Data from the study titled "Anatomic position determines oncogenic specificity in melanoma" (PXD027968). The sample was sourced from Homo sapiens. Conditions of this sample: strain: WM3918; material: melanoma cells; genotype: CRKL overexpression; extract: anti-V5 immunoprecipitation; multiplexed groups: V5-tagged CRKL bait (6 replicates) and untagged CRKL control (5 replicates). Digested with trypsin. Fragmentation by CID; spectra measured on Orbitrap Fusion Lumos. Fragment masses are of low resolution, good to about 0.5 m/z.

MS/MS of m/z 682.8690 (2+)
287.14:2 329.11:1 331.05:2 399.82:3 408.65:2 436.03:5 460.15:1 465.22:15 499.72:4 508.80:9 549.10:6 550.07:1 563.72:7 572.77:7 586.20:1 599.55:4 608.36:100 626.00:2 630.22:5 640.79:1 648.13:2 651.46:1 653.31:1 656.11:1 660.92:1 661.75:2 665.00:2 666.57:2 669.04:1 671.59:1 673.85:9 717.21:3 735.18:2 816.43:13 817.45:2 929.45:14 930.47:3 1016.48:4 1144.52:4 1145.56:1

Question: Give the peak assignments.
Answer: 436.03 y4+, 460.15 b2+, 508.80 y10-H2O++ or b8++, 549.10 y5+, 550.07 y5+ iso1, 673.85 p-H2O++, 735.18 y7+, 816.43 b6+, 817.45 b6+ iso1, 929.45 b7+, 930.47 b7+ iso1, 1016.48 b8+, 1144.52 b9+, 1145.56 b9+ iso1

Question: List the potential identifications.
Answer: [TMT6plex]-TEGLSVLSQAM
How sure: 0.99

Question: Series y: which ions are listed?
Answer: y4, y5 and y7.

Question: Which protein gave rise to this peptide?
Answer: Eukaryotic translation initiation factor 2 subunit 1 (EIF2S1, P05198), residues 245 to 255.

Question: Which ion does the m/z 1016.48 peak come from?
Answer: The ion observed at m/z 1016.48 is b8+. It represents the first 8 residues (TEGLSVLS), charge 1+.

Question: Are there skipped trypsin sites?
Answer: It has none.